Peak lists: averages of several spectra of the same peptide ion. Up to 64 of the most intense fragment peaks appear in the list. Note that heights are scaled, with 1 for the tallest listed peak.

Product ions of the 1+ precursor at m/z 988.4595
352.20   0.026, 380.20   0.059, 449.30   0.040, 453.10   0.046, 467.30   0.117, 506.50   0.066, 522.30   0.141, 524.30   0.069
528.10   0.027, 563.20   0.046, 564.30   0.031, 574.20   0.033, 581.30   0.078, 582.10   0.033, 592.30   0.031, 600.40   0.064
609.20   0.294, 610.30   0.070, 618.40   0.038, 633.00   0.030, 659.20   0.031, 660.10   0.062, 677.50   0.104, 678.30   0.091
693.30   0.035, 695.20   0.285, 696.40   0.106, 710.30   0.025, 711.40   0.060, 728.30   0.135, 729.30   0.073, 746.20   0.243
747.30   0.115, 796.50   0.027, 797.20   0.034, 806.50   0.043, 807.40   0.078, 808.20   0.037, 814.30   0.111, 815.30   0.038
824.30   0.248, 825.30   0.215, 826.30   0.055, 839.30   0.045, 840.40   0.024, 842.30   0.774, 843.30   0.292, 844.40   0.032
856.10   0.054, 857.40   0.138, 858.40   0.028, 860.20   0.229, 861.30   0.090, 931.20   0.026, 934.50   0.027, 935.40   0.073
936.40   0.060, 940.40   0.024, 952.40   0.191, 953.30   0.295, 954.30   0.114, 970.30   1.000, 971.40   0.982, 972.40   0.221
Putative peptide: GGQHSGGNFK (0.99)
Modifications: none | Calculated monoisotopic mass: 987.4522 Da | Intensity explained: 47% | Cleavages seen: 5 of 9 | Order not shown by the fragments: G1-Q3, G6-N8
Assigned peaks:
b5	467.30
y5	522.30
y6	609.20
y6 isotope	610.30
b8	695.20
y7-H2O	728.30
y7-H2O isotope	729.30
y7	746.20
y7 isotope	747.30
a9	814.30
b9-H2O	824.30
b9	842.30
b9 isotope	843.30
parent-H2O	970.30

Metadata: Organism: Escherichia coli. Fragmentation was done with CID. The fragment scans are low resolution (about ±0.5 m/z).